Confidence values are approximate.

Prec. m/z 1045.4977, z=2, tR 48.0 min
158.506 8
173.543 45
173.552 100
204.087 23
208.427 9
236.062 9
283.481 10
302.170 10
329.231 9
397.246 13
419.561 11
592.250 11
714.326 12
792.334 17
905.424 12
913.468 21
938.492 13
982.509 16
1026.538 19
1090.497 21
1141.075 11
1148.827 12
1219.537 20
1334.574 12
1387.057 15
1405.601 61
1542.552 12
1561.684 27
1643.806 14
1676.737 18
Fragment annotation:
m/z 592.250: y4
m/z 792.334: y6
m/z 905.424: y7
m/z 1090.497: y9
m/z 1219.537: y10
m/z 1334.574: y11
m/z 1405.601: y12
m/z 1561.684: y14
m/z 302.170: b3
m/z 397.246: b4-H2O
Best hit: SLTINGVADENALAEEC[Carbamidomethyl]QR [secure, 99%]
Mods: carbamidomethylation on C17
Chemical formula: C84H140N26O34S
Error: +3.0 ppm
Explained intensity: 35%
Bond coverage: 9 of 18
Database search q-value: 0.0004
Neutral mass: 2088.981 Da
Order not fixed by the main ion series: S1-T3, I4-N5, G6-V7, N11-A12, A14-E15, E16-R19

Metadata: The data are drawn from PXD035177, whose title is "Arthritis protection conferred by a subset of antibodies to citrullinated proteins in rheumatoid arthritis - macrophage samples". Organism of origin: Mus musculus. Enzymatic digestion was performed using trypsin. Setup: Orbitrap Fusion Lumos, HCD.